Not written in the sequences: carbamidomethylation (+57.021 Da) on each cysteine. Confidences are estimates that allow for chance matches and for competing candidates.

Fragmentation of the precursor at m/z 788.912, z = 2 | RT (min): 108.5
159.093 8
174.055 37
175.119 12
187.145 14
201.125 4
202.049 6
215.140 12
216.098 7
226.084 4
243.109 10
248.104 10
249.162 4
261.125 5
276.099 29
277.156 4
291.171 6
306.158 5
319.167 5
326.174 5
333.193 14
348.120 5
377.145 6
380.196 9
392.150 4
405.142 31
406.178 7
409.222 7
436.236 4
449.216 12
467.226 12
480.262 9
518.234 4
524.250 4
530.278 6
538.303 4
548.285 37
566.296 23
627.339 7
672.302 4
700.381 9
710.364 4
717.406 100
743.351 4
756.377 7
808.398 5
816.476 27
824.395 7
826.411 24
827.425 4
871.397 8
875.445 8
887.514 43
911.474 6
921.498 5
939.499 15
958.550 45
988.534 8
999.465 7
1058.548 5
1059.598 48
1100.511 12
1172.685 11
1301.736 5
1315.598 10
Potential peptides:
  GW(+31.99)ELTAAVPLANFR | probable
Matched intensity: 51%
Cleavages seen: 9 of 13
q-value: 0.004
Observed mass: 1575.809 Da
Peak assignments:
ion	m/z
y1	175.119
y3	436.236
y6	717.406
y7	816.476
y8	887.514
y9	958.550
y10	1059.598
y11	1172.685
y12	1301.736
b2	276.099
b3	405.142
y6-NH3	700.381
b6-H2O	672.302
a2	248.104
a3	377.145
internal LT-CO	187.145
internal LT	215.140
internal W(+31.99)E	348.120
imm(W)	159.093

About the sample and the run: The biological source of the sample is Bombyx mori. The sample: material: whole animal; time: pupa, day 3 post-pupation; stage: pupa. For digestion, trypsin was used. For these measurements the instrument was Orbitrap Exploris 480 and fragmentation was done by HCD.